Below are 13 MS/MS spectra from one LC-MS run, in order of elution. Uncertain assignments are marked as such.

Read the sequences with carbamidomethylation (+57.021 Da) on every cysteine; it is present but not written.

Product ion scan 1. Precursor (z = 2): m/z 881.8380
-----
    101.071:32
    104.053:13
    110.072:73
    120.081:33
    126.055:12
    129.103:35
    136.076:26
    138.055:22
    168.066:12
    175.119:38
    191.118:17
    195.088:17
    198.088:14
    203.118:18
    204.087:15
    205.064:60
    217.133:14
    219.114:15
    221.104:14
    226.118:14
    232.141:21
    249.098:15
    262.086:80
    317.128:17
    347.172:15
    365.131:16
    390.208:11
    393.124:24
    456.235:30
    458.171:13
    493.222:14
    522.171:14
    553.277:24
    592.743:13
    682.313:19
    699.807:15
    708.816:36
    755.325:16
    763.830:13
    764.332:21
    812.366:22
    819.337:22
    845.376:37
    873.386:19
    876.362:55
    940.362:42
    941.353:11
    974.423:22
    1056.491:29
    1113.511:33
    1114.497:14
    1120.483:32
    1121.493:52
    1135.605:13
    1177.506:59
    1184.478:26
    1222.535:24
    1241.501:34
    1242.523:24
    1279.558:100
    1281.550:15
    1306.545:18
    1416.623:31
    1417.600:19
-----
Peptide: M(+15.99)GGMEGPFGGGM(+31.99)ENMGR
Posterior probability: 60%
Close rivals: M(+15.99)GGMEGPFGGGMENM(+31.99)GR, probability 25%
Too few site-determining ions to place the modification firmly.
Precursor neutral mass: 1761.661 Da
Labelled peaks, taking the likeliest candidate: [(104.053, "imm(M)"), (120.081, "imm(F)"), (175.119, "y1"), (198.088, "b3-CH4SO"), (205.064, "b2"), (232.141, "y2"), (262.086, "b3"), (365.131, "a4"), (393.124, "b4"), (458.171, "b5-CH4SO"), (522.171, "b5"), (592.743, "y11++"), (940.362, "y9"), (1184.478, "y11"), (1241.501, "y12")]

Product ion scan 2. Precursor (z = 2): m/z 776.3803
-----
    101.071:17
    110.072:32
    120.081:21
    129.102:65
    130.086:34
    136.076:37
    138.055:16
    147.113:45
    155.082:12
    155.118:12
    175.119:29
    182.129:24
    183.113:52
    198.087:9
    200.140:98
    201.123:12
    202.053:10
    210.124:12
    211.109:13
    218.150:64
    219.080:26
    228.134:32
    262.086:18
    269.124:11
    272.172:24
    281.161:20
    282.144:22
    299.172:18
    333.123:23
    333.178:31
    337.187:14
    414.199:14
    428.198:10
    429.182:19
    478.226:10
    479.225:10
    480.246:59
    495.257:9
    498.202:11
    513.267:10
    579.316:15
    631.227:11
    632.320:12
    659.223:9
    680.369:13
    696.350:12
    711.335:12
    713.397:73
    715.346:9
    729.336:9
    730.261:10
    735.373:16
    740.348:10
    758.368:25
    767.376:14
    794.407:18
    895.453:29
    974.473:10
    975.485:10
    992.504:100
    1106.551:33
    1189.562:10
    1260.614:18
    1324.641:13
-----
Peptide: QVAM(+15.99)NPTNTVFDAK
Posterior probability: 99%
Precursor error: +4.0 ppm; Precursor neutral mass: 1550.746 Da
Labelled peaks: [(101.071, "a1"), (120.081, "imm(F)"), (129.102, "y1-H2O"), (130.086, "y1-NH3"), (147.113, "y1"), (200.140, "a2"), (201.123, "y2-NH3"), (210.124, "b2-H2O"), (211.109, "b2-NH3"), (218.150, "y2"), (219.080, "int(AM(+15.99))"), (228.134, "b2"), (262.086, "int(M(+15.99)N)"), (281.161, "b3-H2O"), (282.144, "b3-NH3"), (299.172, "b3"), (333.123, "int(AM(+15.99)N)"), (333.178, "y3"), (414.199, "int(PTNT)"), (428.198, "b4-H2O"), (429.182, "b4-NH3"), (480.246, "y4"), (513.267, "int(PTNTV)"), (579.316, "y5"), (680.369, "y6"), (740.348, "b7-H2O"), (767.376, "precursor-H2O++"), (794.407, "y7"), (895.453, "y8"), (975.485, "y9-NH3"), (992.504, "y9"), (1106.551, "y10")]

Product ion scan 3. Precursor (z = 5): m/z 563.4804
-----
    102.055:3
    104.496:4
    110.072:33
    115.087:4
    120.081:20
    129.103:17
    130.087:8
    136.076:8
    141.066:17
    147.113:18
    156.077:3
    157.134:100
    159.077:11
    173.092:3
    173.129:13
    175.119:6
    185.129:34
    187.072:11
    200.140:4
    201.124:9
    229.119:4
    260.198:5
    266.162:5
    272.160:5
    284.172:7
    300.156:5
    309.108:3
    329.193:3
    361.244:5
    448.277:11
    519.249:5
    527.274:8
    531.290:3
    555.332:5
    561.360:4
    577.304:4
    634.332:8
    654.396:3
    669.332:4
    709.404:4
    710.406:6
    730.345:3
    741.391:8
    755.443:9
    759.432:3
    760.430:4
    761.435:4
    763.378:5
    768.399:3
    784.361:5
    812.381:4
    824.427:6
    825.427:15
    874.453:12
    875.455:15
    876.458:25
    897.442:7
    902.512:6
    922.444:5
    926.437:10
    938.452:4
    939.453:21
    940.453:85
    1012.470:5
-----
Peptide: ADEARPNTIDFGKDDQHFTVTGLHK selected as M+1
Posterior probability: 85%
Precursor neutral mass: 2812.366 Da (M+1 peak)
Labelled peaks: [(102.055, "imm(E)"), (110.072, "imm(H)"), (120.081, "imm(F)"), (129.103, "y1-H2O"), (130.087, "y1-NH3"), (147.113, "y1"), (159.077, "a2"), (187.072, "b2"), (266.162, "y2-H2O"), (272.160, "int(TGL)"), (284.172, "y2"), (555.332, "y5"), (654.396, "y6"), (755.443, "y7"), (902.512, "y8")]

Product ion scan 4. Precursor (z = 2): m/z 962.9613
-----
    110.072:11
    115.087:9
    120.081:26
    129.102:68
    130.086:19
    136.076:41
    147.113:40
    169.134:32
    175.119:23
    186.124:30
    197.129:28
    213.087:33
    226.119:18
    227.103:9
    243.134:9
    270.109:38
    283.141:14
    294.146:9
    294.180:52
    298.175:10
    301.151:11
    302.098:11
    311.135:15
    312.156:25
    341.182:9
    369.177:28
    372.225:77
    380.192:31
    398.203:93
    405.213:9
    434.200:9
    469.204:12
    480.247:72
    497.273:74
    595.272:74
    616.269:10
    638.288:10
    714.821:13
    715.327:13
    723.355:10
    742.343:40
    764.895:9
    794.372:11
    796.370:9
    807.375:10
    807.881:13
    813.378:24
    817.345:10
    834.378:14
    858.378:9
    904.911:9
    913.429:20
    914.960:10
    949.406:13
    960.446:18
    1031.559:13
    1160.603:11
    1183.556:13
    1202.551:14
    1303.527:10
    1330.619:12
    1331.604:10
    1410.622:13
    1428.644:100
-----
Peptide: VPDGKPENQFAFN(+0.98)GEFK
Posterior probability: 99%
Precursor error: +4.0 ppm; Precursor neutral mass: 1923.908 Da
Labelled peaks: [(120.081, "imm(F)"), (129.102, "y1-H2O"), (130.086, "y1-NH3"), (147.113, "y1"), (169.134, "a2"), (186.124, "int(GK)"), (197.129, "b2"), (213.087, "int(PD)"), (227.103, "int(PE)"), (270.109, "int(PDG)"), (294.146, "b3-H2O"), (294.180, "y2"), (301.151, "int(DGK)"), (302.098, "int(N(+0.98)GE)"), (312.156, "b3"), (341.182, "a4"), (369.177, "b4"), (398.203, "int(PDGK)"), (405.213, "y3-H2O"), (469.204, "int(PENQ)"), (480.247, "y4"), (497.273, "b5"), (595.272, "y5"), (616.269, "int(PENQF)"), (714.821, "y12++"), (715.327, "y12++ M+1"), (723.355, "b7"), (742.343, "y6"), (807.375, "y14++"), (807.881, "y14++ M+1"), (813.378, "y7"), (904.911, "y16-NH3++"), (913.429, "y16++"), (960.446, "y8"), (1183.556, "b11"), (1202.551, "y10"), (1331.604, "y11"), (1410.622, "y12-H2O"), (1428.644, "y12")]

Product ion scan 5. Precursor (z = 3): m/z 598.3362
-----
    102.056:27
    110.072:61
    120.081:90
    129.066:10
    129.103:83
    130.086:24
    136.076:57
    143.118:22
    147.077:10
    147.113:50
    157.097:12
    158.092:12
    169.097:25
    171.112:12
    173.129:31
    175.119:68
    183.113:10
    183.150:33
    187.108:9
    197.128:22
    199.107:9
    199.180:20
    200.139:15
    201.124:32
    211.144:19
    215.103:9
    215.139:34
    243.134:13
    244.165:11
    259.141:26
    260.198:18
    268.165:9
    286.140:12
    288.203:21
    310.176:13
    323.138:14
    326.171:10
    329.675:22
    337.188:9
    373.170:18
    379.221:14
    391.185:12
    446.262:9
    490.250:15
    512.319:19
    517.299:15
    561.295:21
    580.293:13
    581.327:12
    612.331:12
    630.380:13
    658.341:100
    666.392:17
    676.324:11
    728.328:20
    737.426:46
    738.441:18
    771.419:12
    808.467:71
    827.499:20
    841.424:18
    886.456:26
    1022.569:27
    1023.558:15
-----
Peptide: KGVNLPGAAVDLPAVS(+27.99)EK
Posterior probability: 70%
Precursor neutral mass: 1791.987 Da
Labelled peaks: [(102.056, "imm(E)"), (129.103, "y1-H2O"), (130.086, "y1-NH3"), (147.113, "y1"), (169.097, "b2-NH3"), (268.165, "b3-NH3"), (286.140, "int(AVD)"), (326.171, "int(DLP)"), (329.675, "y6++"), (373.170, "y3-H2O"), (391.185, "y3"), (490.250, "y4"), (512.319, "b5"), (561.295, "y5"), (658.341, "y6"), (666.392, "b7"), (737.426, "b8"), (771.419, "y7"), (808.467, "b9"), (886.456, "y8"), (1022.569, "b11")]

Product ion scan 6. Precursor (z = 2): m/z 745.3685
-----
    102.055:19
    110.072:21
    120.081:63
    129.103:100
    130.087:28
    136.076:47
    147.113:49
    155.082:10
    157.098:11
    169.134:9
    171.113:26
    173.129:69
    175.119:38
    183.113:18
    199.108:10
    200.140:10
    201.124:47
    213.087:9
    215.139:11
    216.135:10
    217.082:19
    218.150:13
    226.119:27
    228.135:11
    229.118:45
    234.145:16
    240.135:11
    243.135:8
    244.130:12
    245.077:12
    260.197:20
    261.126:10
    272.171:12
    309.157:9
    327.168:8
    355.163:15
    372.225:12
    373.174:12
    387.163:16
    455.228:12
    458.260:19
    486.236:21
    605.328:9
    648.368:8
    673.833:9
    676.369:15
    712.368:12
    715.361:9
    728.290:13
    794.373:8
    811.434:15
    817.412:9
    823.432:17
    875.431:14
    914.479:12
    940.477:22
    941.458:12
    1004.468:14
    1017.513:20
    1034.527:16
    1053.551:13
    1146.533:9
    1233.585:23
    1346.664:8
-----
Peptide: (+27.99)-KSEIEYYAM(+15.99)LAK
Posterior probability: 70%
Close rivals: KS(+27.99)EIEYYAM(+15.99)LAK, probability 10%; K(+27.99)SEIEYYAM(+15.99)LAK, probability 10%
Too few site-determining ions to place the modification firmly.
Precursor neutral mass: 1488.722 Da
Labelled peaks, taking the likeliest candidate: [(102.055, "imm(E)"), (129.103, "a1"), (130.087, "y1-NH3"), (136.076, "imm(Y)"), (147.113, "y1"), (157.098, "b1"), (200.140, "y2-H2O"), (201.124, "y2-NH3"), (216.135, "a2"), (218.150, "y2"), (226.119, "b2-H2O"), (244.130, "b2"), (355.163, "b3-H2O"), (373.174, "b3"), (648.368, "y6-CH4SO"), (712.368, "y6"), (811.434, "y7-CH4SO"), (875.431, "y7"), (940.477, "y8-CH4SO"), (1004.468, "y8")]

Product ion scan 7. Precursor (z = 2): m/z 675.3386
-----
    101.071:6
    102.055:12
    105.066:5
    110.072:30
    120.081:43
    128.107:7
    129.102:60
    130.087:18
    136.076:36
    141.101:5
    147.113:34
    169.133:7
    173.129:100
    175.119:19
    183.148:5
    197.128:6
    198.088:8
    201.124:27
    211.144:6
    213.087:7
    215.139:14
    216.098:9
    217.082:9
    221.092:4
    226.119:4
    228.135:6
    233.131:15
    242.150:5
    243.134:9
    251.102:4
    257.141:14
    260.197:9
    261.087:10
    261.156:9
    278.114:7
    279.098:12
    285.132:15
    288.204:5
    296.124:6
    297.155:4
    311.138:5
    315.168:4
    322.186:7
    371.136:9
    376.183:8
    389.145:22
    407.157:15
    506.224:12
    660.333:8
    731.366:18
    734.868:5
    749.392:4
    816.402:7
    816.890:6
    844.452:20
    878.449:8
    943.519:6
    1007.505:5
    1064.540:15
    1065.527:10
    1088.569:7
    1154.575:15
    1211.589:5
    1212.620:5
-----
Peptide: (+27.99)-YSQVLANGLDNK
Posterior probability: 80%
Close rivals: YS(+27.99)QVLANGLDNK, probability 10%
Too few site-determining ions to place the modification firmly.
Precursor neutral mass: 1348.663 Da
Labelled peaks, taking the likeliest candidate: [(101.071, "imm(Q)"), (129.102, "y1-H2O"), (130.087, "y1-NH3"), (136.076, "imm(Y)"), (147.113, "y1"), (251.102, "a2"), (261.087, "b2-H2O"), (261.156, "y2"), (279.098, "b2"), (297.155, "int(SQV-H2O)"), (315.168, "int(SQV)"), (376.183, "y3"), (389.145, "b3-H2O"), (407.157, "b3"), (506.224, "b4"), (660.333, "y6"), (731.366, "y7"), (844.452, "y8"), (943.519, "y9")]

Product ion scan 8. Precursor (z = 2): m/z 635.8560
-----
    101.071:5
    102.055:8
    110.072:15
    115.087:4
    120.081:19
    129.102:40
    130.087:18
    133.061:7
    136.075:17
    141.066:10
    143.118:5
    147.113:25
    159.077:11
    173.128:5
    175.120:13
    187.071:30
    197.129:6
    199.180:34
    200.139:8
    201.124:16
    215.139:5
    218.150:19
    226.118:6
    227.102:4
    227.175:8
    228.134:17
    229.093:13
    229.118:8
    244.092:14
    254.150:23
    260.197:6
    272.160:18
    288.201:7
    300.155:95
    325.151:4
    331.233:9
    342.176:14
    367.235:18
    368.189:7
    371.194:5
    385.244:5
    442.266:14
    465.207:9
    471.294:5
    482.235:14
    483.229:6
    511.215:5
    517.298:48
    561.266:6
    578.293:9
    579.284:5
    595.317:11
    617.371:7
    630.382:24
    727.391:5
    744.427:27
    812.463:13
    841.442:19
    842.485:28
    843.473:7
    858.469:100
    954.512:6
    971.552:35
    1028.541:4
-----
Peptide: ADLINNLGT(+27.99)IAK
Posterior probability: 90%
Precursor error: +3.6 ppm; Precursor neutral mass: 1269.697 Da
Labelled peaks: [(129.102, "y1-H2O"), (130.087, "y1-NH3"), (147.113, "y1"), (159.077, "a2"), (187.071, "b2"), (199.180, "int(LI-CO)"), (200.139, "y2-H2O"), (201.124, "y2-NH3"), (218.150, "y2"), (227.175, "int(LI)"), (228.134, "int(IN)"), (229.093, "int(NN)"), (229.118, "int(DL)"), (272.160, "a3"), (300.155, "b3"), (331.233, "y3"), (342.176, "int(INN)"), (371.194, "int(GT(+27.99)IA)"), (442.266, "y4-H2O"), (517.298, "y5"), (630.382, "y6"), (744.427, "y7"), (841.442, "y8-NH3"), (858.469, "y8"), (971.552, "y9")]

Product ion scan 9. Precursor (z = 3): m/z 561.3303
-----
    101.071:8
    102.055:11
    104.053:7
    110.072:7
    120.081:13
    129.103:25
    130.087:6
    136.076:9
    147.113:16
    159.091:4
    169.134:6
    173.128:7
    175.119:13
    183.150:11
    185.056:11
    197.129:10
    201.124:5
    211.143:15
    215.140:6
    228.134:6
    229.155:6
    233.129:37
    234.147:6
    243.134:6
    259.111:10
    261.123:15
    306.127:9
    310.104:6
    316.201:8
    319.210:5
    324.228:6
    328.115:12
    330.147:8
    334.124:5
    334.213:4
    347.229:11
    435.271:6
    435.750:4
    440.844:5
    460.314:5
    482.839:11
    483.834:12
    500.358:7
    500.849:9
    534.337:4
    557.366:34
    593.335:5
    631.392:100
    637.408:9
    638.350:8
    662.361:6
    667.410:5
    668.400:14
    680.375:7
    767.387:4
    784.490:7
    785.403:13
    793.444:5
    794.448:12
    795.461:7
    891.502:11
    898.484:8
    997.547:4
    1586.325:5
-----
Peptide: (+27.99)-KKELEEIVQPIISK
Posterior probability: 30%
Close rivals: K(+27.99)KELEEIVQPIISK, probability 30%; KK(+27.99)ELEEIVQPIISK, probability 25%
Too few site-determining ions to place the modification firmly.
Precursor neutral mass: 1680.969 Da
Labelled peaks, taking the likeliest candidate: [(101.071, "imm(Q)"), (102.055, "imm(E)"), (129.103, "a1"), (130.087, "y1-NH3"), (147.113, "y1"), (234.147, "y2"), (324.228, "int(PII)"), (334.213, "y6-H2O++"), (347.229, "y3"), (460.314, "y4"), (557.366, "y5"), (638.350, "b5-H2O"), (667.410, "y6-H2O"), (668.400, "y6-NH3"), (767.387, "b6-H2O"), (784.490, "y7"), (785.403, "b6"), (898.484, "b7"), (997.547, "b8")]

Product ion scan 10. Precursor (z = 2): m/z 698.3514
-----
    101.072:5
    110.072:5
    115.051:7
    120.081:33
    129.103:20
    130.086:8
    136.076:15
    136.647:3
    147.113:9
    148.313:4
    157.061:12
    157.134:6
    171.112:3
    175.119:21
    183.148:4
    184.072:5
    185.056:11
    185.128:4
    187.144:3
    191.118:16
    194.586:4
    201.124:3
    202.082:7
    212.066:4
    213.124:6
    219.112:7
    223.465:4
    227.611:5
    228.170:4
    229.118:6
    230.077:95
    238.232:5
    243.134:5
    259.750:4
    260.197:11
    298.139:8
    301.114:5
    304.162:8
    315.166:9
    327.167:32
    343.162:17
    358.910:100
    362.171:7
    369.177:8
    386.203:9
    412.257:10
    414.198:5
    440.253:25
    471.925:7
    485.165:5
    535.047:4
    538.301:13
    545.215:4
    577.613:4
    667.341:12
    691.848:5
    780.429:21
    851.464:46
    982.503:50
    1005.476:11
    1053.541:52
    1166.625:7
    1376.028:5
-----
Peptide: NN(+0.98)IAMALEVTYR
Posterior probability: 75%
Close rivals: N(+0.98)NIAMALEVTYR, probability 25%
Too few site-determining ions to place the modification firmly.
Precursor neutral mass: 1394.688 Da
Labelled peaks, taking the likeliest candidate: [(136.076, "imm(Y)"), (157.134, "int(IA-CO)"), (175.119, "y1"), (185.128, "int(IA)"), (201.124, "int(VT)"), (202.082, "a2"), (212.066, "b2-H2O"), (229.118, "int(N(+0.98)I)"), (230.077, "b2"), (243.134, "int(LE)"), (315.166, "a3"), (343.162, "b3"), (386.203, "a4"), (414.198, "b4"), (538.301, "y4"), (667.341, "y5"), (780.429, "y6"), (851.464, "y7"), (982.503, "y8"), (1053.541, "y9"), (1166.625, "y10")]

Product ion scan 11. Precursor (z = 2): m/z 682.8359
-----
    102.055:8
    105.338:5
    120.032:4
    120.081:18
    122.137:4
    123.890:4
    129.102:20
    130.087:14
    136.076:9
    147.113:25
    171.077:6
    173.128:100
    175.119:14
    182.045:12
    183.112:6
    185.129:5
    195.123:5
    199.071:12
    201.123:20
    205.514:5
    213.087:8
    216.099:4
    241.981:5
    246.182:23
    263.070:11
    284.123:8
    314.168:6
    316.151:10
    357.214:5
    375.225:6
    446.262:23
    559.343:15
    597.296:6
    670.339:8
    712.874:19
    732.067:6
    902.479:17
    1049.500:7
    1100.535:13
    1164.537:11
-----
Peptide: SLDM(+15.99)DS(+27.99)IIAEVK
Posterior probability: 85%
Precursor error: +2.3 ppm; Precursor neutral mass: 1363.657 Da
Labelled peaks: [(102.055, "imm(E)"), (129.102, "y1-H2O"), (130.087, "y1-NH3"), (147.113, "y1"), (173.128, "a2"), (183.112, "b2-H2O"), (185.129, "int(IA)"), (201.123, "b2"), (246.182, "y2"), (263.070, "int(DM(+15.99))"), (316.151, "b3"), (357.214, "y3-H2O"), (375.225, "y3"), (446.262, "y4"), (559.343, "y5"), (902.479, "y8"), (1049.500, "y9"), (1164.537, "y10")]

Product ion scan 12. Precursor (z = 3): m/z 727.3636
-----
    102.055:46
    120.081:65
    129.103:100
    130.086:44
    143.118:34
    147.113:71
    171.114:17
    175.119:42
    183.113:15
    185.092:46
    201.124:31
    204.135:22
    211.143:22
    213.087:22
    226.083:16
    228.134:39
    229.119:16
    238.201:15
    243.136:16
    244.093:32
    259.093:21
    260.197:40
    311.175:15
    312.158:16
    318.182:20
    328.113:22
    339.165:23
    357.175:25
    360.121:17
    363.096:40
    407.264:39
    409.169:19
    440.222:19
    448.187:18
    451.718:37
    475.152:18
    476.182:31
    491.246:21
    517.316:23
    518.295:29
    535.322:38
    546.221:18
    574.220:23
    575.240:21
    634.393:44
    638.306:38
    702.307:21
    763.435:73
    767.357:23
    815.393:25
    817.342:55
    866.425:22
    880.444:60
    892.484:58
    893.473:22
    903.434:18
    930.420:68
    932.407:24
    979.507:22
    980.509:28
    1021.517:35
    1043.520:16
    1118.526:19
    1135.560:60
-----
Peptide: DPDM(+15.99)VKDIINEEEVQFLK selected as M+2
Posterior probability: 99%
Precursor neutral mass: 2179.069 Da (M+2 peak)
Labelled peaks: [(102.055, "imm(E)"), (120.081, "imm(F)"), (129.103, "y1-H2O"), (130.086, "y1-NH3"), (147.113, "y1"), (185.092, "a2"), (201.124, "int(DI-CO)"), (204.135, "y3++"), (213.087, "b2"), (226.083, "int(NE-H2O)"), (228.134, "int(IN)"), (229.119, "int(DI)"), (244.093, "int(NE)"), (259.093, "int(EE)"), (260.197, "y2"), (328.113, "b3"), (339.165, "int(INE-H2O)"), (357.175, "int(INE)"), (360.121, "int(PDM(+15.99))"), (407.264, "y3"), (409.169, "b7++"), (475.152, "b4"), (517.316, "y4-H2O"), (518.295, "y4-NH3"), (535.322, "y4"), (546.221, "a5"), (574.220, "b5"), (634.393, "y5"), (702.307, "b6"), (763.435, "y6"), (817.342, "b7"), (866.425, "b8-CH4SO"), (892.484, "y7"), (930.420, "b8"), (979.507, "b9-CH4SO"), (980.509, "b9-CH4SO M+1"), (1021.517, "y8"), (1043.520, "b9"), (1118.526, "y9-NH3"), (1135.560, "y9")]

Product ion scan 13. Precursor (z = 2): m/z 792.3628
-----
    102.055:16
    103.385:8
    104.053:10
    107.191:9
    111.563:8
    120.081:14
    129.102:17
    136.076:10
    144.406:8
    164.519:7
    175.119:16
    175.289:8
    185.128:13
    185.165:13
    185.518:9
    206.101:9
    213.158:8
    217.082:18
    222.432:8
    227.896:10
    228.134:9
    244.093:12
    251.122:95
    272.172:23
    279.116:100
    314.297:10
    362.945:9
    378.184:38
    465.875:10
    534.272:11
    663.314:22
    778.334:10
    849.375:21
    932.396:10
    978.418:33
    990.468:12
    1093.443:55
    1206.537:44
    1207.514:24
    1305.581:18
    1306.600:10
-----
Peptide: MFVLDEADEMLS(+27.99)R
Posterior probability: 85%
Precursor error: +6.5 ppm; Precursor neutral mass: 1582.711 Da
Labelled peaks: [(102.055, "imm(E)"), (104.053, "imm(M)"), (120.081, "imm(F)"), (175.119, "y1"), (185.165, "int(VL-CO)"), (213.158, "int(VL)"), (251.122, "a2"), (279.116, "b2"), (378.184, "b3"), (534.272, "y4"), (663.314, "y5"), (778.334, "y6"), (849.375, "y7"), (978.418, "y8"), (1093.443, "y9"), (1206.537, "y10"), (1305.581, "y11")]

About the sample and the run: The biological source of the sample is Homo sapiens. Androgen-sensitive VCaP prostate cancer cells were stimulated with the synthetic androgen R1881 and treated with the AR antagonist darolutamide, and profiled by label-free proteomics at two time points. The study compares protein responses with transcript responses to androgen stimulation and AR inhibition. Conditions of this sample: strain: VCaP; material: prostate cancer cell line. Cleaved with trypsin. Spectra were recorded on Q Exactive Plus using HCD fragmentation.